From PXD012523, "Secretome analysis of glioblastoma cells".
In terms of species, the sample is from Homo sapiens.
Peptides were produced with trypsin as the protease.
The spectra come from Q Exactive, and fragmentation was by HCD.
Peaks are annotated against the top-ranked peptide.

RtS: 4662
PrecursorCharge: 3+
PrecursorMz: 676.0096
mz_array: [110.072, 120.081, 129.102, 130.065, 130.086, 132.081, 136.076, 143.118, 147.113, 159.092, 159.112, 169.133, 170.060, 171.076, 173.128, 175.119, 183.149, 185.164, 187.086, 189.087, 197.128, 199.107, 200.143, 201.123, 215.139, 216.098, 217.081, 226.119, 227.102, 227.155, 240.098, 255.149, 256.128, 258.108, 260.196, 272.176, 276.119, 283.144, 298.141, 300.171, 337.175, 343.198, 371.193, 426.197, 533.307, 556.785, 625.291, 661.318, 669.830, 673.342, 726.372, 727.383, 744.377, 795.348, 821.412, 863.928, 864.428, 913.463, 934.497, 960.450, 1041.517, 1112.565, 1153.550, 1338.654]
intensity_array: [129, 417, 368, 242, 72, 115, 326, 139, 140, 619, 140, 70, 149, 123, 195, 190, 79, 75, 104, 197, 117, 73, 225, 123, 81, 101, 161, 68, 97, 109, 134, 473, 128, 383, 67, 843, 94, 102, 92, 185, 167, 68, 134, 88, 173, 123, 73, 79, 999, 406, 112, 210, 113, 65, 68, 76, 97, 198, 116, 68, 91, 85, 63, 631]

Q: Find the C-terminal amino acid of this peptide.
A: Arginine, symbol R.

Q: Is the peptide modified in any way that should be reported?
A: Yes, record carbamidomethylation on H12.

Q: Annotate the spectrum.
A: 175.119 y1 | 533.307 y5 | 727.383 y6 | 913.463 y7 | 1041.517 y8 | 1112.565 y9 | 556.785 y9 2+ | 1338.654 y11 | 669.830 y11 2+ | 726.372 y12 2+ | 863.928 y15 2+ | 300.171 b2 | 661.318 y11-NH3 2+ | 272.176 a2 | 171.076 ST-H2O internal | 173.128 LS-CO internal | 189.087 ST internal | 199.107 PE-CO internal | 201.123 LS internal | 227.102 PE internal | 258.108 STS-H2O internal | 276.119 STS internal | 298.141 PEA internal | 426.197 PEAQ internal | 110.072 imm H | 159.092 imm W | 864.428 y15 2+ iso1

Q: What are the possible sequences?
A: WLSTSIPEAQWH[Carbamidomethyl]SSLAR
Reliability: probable, 90%
Alternatives: none found

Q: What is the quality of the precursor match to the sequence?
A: Referenced to the computed m/z of 676.0096, the error is +0.1 ppm.

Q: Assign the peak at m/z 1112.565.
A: It is y9 at m/z 1112.565: the last 9 residues (AQWHSSLAR), charge 1+.

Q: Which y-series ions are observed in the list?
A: y1, y5, y6, y7, y8, y9, y11, y12 and y15.

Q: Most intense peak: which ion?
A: The ion at m/z 669.830 is y11 2+, corresponding to the last 11 residues (PEAQWHSSLAR), charge 2+.